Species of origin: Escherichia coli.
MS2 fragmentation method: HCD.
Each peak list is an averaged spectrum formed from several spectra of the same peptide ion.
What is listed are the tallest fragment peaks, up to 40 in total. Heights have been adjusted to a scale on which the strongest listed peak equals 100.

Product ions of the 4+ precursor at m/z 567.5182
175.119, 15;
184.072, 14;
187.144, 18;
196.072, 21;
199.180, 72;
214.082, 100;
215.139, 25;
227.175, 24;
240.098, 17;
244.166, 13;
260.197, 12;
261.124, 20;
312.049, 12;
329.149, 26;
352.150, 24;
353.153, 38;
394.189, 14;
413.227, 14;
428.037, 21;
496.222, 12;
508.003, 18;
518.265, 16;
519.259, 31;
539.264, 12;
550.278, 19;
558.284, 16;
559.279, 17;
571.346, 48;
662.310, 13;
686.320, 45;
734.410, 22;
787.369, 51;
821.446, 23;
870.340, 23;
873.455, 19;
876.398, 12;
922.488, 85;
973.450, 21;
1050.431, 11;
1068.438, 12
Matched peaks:
175.119  y1 +R
413.227  y3 +HT
686.320  y6 +GTD
787.369  y7 +T
394.189  y7++
973.450  y8 +W
227.175  b2 +LI
821.446  b8
199.180  a2
Interpretation: LILTADHGC(+57.02)DPTWTGTDHTR (probable, 90%)
Chemical formula: C96H147N29O33S
Calculated mass: 2266.0437 Da
Bond coverage: 7 of 19
Stretches of unproven order: L3-G8, C9-T12, G15-D17, H18-T19